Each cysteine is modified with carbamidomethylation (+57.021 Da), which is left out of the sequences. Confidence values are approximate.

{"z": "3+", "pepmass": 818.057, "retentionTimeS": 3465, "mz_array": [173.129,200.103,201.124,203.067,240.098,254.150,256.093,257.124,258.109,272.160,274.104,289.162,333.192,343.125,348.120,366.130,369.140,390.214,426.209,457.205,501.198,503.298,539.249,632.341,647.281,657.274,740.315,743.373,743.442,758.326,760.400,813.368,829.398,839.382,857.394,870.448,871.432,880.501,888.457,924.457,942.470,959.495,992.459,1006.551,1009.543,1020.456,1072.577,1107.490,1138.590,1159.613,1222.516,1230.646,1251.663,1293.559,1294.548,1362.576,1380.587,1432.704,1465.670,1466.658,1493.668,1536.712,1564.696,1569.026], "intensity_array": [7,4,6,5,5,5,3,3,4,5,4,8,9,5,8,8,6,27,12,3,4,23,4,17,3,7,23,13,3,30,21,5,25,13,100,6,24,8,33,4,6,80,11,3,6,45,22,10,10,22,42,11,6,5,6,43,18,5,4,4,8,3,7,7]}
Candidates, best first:
  RPGDCATVYSDASLAQQELGWK [99%]
Modified residues: only the fixed ones; Calculated monoisotopic mass: 2451.1489 Da; Source protein: UDP-glucose 4-epimerase (G4VEM1); Residues: 298-319; Organism: Schistosoma mansoni
Labelled peaks: [(857.394, "b8"), (959.495, "y8"), (1020.456, "b9"), (1362.576, "b13-H2O"), (1222.516, "b11"), (888.457, "y7"), (758.326, "b7"), (390.214, "y3"), (829.398, "a8"), (871.432, "y7-NH3"), (740.315, "b7-H2O"), (503.298, "y4"), (1159.613, "y10"), (1072.577, "y9"), (760.400, "y6"), (1380.587, "b13"), (632.341, "y5"), (839.382, "b8-H2O"), (743.373, "y6-NH3"), (426.209, "b4"), (992.459, "a9"), (1230.646, "y11"), (1107.490, "b10"), (333.192, "y2"), (366.130, "internal YSD"), (1493.668, "b14"), (348.120, "internal YSD-H2O"), (1564.696, "b15"), (173.129, "internal TV-CO"), (657.274, "b6"), (870.448, "y7-H2O"), (201.124, "internal TV"), (942.470, "y8-NH3"), (1293.559, "b12"), (1432.704, "y13"), (272.160, "internal ATV"), (240.098, "internal QE-H2O"), (254.150, "internal ATV-H2O"), (203.067, "internal SD"), (274.104, "internal SDA"), (258.109, "internal QE"), (200.103, "internal AQ"), (1465.670, "a14"), (257.124, "internal QQ"), (256.093, "internal SDA-H2O"), (457.205, "internal AQQE"), (1536.712, "a15"), (647.281, "b12++")]

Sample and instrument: Material from Schistosoma mansoni was analysed. Sample details: material: esophageal fragment; time: adult, 45 days after mouse infection. The protein sample was treated with trypsin for digestion.